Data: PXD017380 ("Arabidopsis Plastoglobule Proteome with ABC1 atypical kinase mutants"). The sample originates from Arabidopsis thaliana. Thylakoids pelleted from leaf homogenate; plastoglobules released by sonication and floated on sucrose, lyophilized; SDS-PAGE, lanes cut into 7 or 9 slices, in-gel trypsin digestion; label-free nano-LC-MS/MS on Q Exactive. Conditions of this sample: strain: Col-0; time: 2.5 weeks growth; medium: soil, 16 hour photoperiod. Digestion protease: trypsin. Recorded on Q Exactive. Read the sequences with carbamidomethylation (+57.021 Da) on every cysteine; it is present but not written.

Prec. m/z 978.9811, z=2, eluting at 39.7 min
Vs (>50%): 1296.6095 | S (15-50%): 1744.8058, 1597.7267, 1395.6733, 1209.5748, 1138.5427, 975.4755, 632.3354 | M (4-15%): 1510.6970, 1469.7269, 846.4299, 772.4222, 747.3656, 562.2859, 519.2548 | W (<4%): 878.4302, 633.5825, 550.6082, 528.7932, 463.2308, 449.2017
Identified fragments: y5 = 519.2548; y6 = 632.3354; y7 = 747.3656; y8 = 846.4299; y9 = 975.4755; y10 = 1138.5427; y11 = 1209.5748; y12 = 1296.6095; y13 = 1395.6733; y14 = 1510.6970; y15 = 1597.7267; y16 = 1744.8058; b5 = 562.2859; internal FSDV = 449.2017
Sequence: VLFSDVSAYEVDLGTDAR, probability 99%
PTMs: none; Theoretical neutral mass: 1955.9476 Da; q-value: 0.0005; Residues whose order the peaks leave open: V1-L2, G14-R18